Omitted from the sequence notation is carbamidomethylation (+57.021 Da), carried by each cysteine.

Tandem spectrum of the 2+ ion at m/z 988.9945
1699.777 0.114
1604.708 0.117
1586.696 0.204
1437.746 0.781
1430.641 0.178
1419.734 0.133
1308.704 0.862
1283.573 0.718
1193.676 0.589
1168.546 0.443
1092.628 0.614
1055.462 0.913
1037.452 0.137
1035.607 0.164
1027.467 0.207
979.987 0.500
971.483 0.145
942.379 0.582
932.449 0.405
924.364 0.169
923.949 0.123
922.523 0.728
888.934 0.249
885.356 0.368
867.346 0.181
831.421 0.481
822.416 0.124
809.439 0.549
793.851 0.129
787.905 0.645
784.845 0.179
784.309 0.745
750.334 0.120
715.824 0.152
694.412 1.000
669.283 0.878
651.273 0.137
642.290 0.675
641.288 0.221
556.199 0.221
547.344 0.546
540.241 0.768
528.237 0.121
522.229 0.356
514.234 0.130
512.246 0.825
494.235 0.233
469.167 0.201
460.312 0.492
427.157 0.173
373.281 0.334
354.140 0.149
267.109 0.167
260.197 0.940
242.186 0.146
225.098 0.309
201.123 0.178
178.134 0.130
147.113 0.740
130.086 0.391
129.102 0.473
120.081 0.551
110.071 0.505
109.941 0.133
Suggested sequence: ISDSHEDTGILDFSSLLK
Confidence: near certain
Monoisotopic mass: 1975.9739 Da; Precursor error: +0.3 ppm; Cleavages seen: 17 of 17; Protein: Myosin-binding protein C, cardiac-type (MYBPC3, Q14896); Residues: 283-300; Species: Homo sapiens; Stretches of unproven order: none
Peaks accounted for: y(1) 147.113 | y(2) 260.197 | y(3) 373.281 | y(4) 460.312 | y(5) 547.344 | y(6) 694.412 | y(7) 809.439 | y(8) 922.523 | y(9) 1035.607 | y(10) 1092.628 | y(11) 1193.676 | y(12) 1308.704 | y(13) 1437.746 | y(14)++ 787.905 | y(15)++ 831.421 | y(16)++ 888.934 | y(17)++ 932.449 | b(2) 201.123 | b(5) 540.241 | b(6) 669.283 | b(7) 784.309 | b(8) 885.356 | b(9) 942.379 | b(10) 1055.462 | b(10)++ 528.237 | b(11) 1168.546 | b(12) 1283.573 | b(12)++ 642.290 | b(13) 1430.641 | b(13)++ 715.824 | b(15) 1604.708 | y(1)-H2O 129.102 | y(1)-NH3 130.086 | y(2)-H2O 242.186 | y(13)-H2O 1419.734 | y(15)-H2O++ 822.416 | b(5)-H2O 522.229 | b(6)-H2O 651.273 | b(8)-H2O 867.346 | b(9)-H2O 924.364 | b(10)-H2O 1037.452 | b(14)-H2O++ 750.334 | b(15)-H2O 1586.696 | b(15)-H2O++ 793.851 | b(16)-H2O 1699.777 | a(5) 512.246 | a(6) 641.288 | a(10) 1027.467 | precursor-H2O++ 979.987 | SH internal 225.098 | HE internal 267.109 | SHE internal 354.140 | SDSH internal 427.157 | DSHE internal 469.167 | Imm-H 110.071 | Imm-F 120.081

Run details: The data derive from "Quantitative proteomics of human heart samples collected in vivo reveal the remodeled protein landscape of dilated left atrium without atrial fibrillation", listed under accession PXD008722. Sample source (organism): Homo sapiens. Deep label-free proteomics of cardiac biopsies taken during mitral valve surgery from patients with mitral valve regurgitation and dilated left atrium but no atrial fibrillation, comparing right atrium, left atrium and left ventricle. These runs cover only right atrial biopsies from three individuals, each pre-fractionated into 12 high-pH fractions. Sample details: material: right atrium biopsy; clinical group: mitral valve regurgitation; fraction: 1. Peptides were produced with trypsin as the protease. Fragment spectra were generated by HCD and measured on Q Exactive.